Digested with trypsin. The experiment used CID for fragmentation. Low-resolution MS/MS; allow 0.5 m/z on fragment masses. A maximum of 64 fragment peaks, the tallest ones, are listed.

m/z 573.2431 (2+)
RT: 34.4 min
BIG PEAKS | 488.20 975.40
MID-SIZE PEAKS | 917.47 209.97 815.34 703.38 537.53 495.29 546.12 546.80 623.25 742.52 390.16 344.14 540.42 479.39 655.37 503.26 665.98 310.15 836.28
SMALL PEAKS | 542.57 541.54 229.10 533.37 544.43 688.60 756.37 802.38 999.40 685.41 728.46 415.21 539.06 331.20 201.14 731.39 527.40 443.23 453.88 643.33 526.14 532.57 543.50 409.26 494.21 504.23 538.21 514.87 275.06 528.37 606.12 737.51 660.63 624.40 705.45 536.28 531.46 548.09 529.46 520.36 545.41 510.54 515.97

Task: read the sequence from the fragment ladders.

The precursor sits at m/z 573.2431 with charge 2+, so the neutral mass is 1144.472 Da.

y-ion ladder, read starting at the C-terminus, from H2O plus a proton (19.018):
y2 310.15: +291.13 = a gap (could be C(+57.02) + M, or K/Q + Y, in either order)
y3 409.26: +99.11 = V
y5 655.37: +246.11 = a gap (could be D + M, or F + V, or M(+15.99) + V, in either order)
y6 815.34: +159.97 = C(+57.02)
y7 975.40: +160.06 = C(+57.02)
Interval from the last y ion to the full peptide (MH+): 170.08 = a gap (could be A + V, or G + L/I, in either order)

b ions in order from the N-terminus, measured from a proton (1.007):
b 331.20: +330.19 = residues left unassigned
b 606.12: +274.92 = a gap (could be C(+57.02) + D, or F + K/Q, or K/Q + M(+15.99), in either order)
b 836.28: +230.16 = a gap (could be D + D, or E + T, or M + V, in either order)
b 999.40: +163.12 = Y
What is left from the last b ion to MH+ less water: 128.07 = K/Q

b 606.12 plus y 655.37 differs from the neutral mass plus two protons by 115.00 = D
b 606.12 plus y 409.26 differs from the neutral mass plus two protons by 131.11 = M

The steps fix [170.08 Da]C[+57.0215]C[+57.0215]DMVY(K/Q), where a mass stands for residues that they leave open.

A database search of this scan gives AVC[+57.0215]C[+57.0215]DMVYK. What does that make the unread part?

- AV: calculated 170.106, observed 170.08
Whole peptide: calculated 1144.472 Da, measured 1144.472.

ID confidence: confident, 99%
Assigned peaks:
- y2, 310.15
- b3, 331.20
- y3, 409.26
- y7^2, 488.20
- y8^2, 537.53
- b5, 606.12
- y5, 655.37
- y6, 815.34
- b7, 836.28
- y7, 975.40
- b8, 999.40